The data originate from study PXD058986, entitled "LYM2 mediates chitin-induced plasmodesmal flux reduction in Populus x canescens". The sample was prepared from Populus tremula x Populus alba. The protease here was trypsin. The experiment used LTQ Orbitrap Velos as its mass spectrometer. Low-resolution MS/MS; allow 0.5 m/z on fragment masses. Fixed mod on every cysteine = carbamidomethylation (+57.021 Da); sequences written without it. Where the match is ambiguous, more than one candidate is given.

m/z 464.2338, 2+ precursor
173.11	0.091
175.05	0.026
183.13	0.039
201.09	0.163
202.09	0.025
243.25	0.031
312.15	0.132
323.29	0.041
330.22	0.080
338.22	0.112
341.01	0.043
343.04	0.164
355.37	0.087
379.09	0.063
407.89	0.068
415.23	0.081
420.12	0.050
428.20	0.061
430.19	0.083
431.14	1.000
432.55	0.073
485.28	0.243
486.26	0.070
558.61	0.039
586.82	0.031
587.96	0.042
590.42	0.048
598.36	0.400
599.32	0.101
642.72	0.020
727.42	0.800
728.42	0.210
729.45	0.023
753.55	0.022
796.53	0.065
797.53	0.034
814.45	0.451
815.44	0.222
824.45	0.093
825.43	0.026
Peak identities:
m/z 175.05: y1
m/z 338.22: y2
m/z 485.28: y3
m/z 598.36: y4
m/z 727.42: y5
m/z 814.45: y6
m/z 407.89: y6++
m/z 201.09: b2
m/z 330.22: b3
m/z 590.42: b5
m/z 753.55: b6
m/z 355.37: y5-H2O++
m/z 796.53: y6-H2O
m/z 183.13: b2-H2O
m/z 312.15: b3-H2O
m/z 173.11: a2
m/z 486.26: y3 M+1
m/z 599.32: y4 M+1
m/z 728.42: y5 M+1
m/z 797.53: y6-H2O M+1
m/z 815.44: y6 M+1
Hits:
* ISEIM[Oxidation]YR, probability 99%
Mass error: -0.1 ppm; Backbone bonds with an ion: 6 of 6; Precursor neutral mass: 926.453 Da; Order not shown by the fragments: none